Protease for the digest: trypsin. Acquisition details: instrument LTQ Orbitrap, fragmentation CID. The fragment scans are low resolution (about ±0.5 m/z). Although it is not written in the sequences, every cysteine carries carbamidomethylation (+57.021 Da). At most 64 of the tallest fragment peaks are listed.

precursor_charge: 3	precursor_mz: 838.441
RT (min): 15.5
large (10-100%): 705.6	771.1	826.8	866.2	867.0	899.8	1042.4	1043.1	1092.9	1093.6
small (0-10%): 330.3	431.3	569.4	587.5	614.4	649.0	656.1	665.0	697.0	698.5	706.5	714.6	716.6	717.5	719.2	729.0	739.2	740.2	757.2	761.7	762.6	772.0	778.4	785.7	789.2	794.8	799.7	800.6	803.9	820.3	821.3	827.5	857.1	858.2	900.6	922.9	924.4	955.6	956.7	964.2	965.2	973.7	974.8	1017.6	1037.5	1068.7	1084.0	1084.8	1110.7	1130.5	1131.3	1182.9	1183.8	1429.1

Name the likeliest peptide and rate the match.
- HVADPFGYNLLTVLGAEERTPTL: 99%

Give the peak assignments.
y3+	330.3
y4+	431.3
y5+	587.5
b12++	665.0
y6-H2O+	698.5
b13-H2O++	705.6
b13++	714.6
y6+	716.6
y6+ isotope	717.5
y14++	757.2
b14++	771.1
b22-H2O+++ or b22-NH3+++	789.2
b15++	799.7
y7-H2O+	827.5
b17++	899.8
b18++	964.2
y9+	973.7
y9+ isotope	974.8
b19++	1042.4
y10-H2O+	1068.7
b20++	1092.9

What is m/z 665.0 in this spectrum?
Peak m/z 665.0 -> b12++: the first 12 residues (HVADPFGYNLLT), charge 2+.